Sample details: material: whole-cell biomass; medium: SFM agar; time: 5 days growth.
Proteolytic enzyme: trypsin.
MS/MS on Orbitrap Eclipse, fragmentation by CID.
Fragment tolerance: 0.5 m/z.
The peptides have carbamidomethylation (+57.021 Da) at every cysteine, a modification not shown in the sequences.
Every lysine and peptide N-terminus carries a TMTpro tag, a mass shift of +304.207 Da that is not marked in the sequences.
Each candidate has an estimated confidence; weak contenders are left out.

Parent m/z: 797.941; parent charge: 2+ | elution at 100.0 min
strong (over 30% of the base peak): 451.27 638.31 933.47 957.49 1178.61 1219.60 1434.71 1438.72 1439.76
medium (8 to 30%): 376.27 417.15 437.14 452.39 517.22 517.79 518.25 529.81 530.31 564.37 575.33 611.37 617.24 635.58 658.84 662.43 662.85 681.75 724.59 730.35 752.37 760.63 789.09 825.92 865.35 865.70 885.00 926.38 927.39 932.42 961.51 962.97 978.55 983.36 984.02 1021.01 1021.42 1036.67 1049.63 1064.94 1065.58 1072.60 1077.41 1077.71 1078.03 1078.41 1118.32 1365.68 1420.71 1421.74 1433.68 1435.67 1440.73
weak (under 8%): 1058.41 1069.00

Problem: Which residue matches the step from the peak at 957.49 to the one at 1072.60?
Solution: It works out to 115.11, which fits aspartate (D) (residue mass 115.03).

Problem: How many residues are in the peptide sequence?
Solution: 11 residues.

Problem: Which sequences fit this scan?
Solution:
- AFDNLIAELER | 0.99

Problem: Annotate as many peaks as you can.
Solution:
b1	376.27
y3	417.15
y5	617.24
b3	638.31
y6	730.35
b4	752.37
p-H2O++	789.09
b5	865.35
y8	957.49
b6-NH3	961.51
b6	978.55
b7	1049.63
y9	1072.60
b8	1178.61
y10	1219.60
b10	1420.71
b10 M+1	1421.74

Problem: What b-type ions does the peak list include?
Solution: b1, b3, b4, b5, b6, b7, b8 and b10.